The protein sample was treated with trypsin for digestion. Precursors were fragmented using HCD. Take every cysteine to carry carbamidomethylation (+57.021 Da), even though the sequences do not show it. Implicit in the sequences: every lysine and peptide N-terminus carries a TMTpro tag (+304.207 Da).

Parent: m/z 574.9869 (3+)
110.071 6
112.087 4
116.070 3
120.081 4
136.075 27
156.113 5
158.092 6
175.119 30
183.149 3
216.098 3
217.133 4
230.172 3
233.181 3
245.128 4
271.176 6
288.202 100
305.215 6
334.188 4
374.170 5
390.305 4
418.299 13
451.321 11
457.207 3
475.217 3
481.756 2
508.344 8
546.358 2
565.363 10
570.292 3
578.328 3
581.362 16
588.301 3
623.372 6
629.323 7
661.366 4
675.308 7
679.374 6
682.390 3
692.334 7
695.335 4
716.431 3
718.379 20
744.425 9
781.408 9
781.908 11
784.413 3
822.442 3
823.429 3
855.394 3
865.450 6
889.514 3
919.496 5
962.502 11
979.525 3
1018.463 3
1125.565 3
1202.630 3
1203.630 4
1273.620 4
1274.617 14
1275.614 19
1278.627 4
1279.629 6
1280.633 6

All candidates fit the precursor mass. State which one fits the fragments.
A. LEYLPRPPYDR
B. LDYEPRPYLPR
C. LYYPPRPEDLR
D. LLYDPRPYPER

C fits best. Matched b and y ions: 2 for A, 2 for B, 8 for C and 2 for D.

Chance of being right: 99%
Identified fragments: 112.087 -> imm. R-NH3 | 136.075 -> imm. Y | 158.092 -> y1-NH3+ | 175.119 -> y1+ | 271.176 -> y2-NH3+ | 288.202 -> y2+ | 305.215 -> cleaved tag | 390.305 -> a1+ | 418.299 -> b1+ | 481.756 -> y8-NH3++ | 581.362 -> b2+ | 629.323 -> y5+ | 692.334 -> int(PPRPED) | 716.431 -> a3+ | 718.379 -> b9++ | 744.425 -> b3+ | 865.450 -> y7-NH3+ | 962.502 -> y8-NH3+ | 979.525 -> y8+ | 1125.565 -> y9-NH3+